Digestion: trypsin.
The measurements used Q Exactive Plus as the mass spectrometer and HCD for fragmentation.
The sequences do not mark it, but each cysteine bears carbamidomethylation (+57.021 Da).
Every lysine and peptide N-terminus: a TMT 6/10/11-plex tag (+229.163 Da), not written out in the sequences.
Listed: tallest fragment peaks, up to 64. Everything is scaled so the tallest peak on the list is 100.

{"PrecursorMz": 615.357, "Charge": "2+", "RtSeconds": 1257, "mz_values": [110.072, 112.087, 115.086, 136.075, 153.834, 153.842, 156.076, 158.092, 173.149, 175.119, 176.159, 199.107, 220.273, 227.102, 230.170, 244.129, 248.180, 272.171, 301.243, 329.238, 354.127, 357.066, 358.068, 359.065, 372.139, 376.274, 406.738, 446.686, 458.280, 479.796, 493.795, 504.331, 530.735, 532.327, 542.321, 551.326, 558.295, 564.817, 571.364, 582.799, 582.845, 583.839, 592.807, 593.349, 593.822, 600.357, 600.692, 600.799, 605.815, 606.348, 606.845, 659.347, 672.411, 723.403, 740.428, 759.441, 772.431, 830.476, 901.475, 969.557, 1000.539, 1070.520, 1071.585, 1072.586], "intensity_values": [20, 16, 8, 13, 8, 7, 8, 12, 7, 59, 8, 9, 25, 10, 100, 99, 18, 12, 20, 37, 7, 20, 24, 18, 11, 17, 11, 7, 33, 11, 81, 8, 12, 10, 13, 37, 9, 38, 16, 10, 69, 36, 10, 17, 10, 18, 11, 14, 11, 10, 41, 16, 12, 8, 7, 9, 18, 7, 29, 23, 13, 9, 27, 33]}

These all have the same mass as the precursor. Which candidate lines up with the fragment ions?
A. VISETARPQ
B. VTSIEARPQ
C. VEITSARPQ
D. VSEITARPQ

The answer is VEITSARPQ, option C.

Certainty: almost certain, 99%
Fragment matches:
Imm-R-NH3: 112.087
y2-NH3: 227.102
intact tag: 230.170
y2: 244.129
a1: 301.243
b1: 329.238
b2: 458.280
b7^2+: 493.795
b8^2+: 542.321
y5: 558.295
b3: 571.364
p-H2O^2+: 606.348
p-NH3^2+: 606.845
y6: 659.347
b4: 672.411
b5: 759.441
y7: 772.431
b6: 830.476
y8: 901.475
b7-NH3: 969.557